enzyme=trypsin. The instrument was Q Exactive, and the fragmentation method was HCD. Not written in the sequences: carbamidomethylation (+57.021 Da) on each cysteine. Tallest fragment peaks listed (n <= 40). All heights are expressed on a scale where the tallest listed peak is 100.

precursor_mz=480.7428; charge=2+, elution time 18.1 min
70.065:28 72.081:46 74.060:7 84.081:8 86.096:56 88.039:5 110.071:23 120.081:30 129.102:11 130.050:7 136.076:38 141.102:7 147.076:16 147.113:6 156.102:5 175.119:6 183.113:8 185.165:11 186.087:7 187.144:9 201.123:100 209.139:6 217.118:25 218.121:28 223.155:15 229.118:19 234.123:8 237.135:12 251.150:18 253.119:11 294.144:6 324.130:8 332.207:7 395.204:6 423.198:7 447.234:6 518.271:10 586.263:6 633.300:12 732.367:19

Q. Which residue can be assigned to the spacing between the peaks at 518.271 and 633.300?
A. The difference is 115.029, which corresponds to aspartate (D), residue mass 115.027.

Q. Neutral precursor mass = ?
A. The value is 959.471 Da, the product of (m/z − 1.00728) and 2.

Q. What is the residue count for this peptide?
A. 8 residues.

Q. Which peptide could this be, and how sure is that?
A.
1) DIVDAHYK (99%)

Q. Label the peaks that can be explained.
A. imm V (72.081); imm K-NH3 (84.081); imm L/I (86.096); a1 (88.039); imm H (110.071); y1-H2O (129.102); imm Y (136.076); y1 (147.113); a2 (201.123); b2 (229.118); internal-DAH (324.130); internal-VDAH (423.198); y3 (447.234); y4 (518.271); y5 (633.300); y6 (732.367)

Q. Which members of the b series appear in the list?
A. b2.

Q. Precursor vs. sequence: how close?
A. The theoretical value, m/z 480.7429, yields a relative error of -0.2 ppm.

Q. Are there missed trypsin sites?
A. None were missed.